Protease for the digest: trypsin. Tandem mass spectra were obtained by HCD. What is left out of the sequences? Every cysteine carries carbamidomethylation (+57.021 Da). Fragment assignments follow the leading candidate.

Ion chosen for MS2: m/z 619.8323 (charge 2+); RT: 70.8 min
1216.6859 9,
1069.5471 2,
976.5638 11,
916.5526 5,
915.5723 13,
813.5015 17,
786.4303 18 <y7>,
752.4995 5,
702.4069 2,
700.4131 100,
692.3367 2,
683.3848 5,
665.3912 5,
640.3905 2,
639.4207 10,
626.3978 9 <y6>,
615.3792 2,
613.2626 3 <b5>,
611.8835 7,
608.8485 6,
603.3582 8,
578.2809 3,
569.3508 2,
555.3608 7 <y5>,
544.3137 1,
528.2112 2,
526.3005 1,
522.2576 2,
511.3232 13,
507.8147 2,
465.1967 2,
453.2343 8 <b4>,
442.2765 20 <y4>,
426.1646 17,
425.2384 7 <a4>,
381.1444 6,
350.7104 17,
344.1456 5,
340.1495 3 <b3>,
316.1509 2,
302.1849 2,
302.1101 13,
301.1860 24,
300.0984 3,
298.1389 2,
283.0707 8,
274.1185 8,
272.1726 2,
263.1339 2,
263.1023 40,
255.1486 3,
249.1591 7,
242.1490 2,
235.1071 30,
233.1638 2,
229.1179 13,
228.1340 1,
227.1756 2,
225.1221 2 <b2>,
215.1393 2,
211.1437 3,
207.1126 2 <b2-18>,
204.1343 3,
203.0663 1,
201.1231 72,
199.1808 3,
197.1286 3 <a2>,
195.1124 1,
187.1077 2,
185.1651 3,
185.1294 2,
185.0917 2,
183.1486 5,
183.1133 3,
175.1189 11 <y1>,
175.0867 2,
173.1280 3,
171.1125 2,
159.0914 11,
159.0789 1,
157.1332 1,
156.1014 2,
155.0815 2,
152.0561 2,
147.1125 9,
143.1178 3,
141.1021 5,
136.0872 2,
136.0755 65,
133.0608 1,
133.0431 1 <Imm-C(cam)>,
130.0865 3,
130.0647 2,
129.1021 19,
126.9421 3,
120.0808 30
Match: [-17.0265]-QIDICALGPLR - 90%
Modified residues: cyclisation to pyroglutamate on the N-terminus
Formula: C54H91N15O16S
Error: +0.9 ppm
Intensity explained: 12%
Bonds covered: 7 of 10
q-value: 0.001
Neutral mass: 1237.650 Da
Residues whose order the peaks leave open: Q1-I2, G8-L10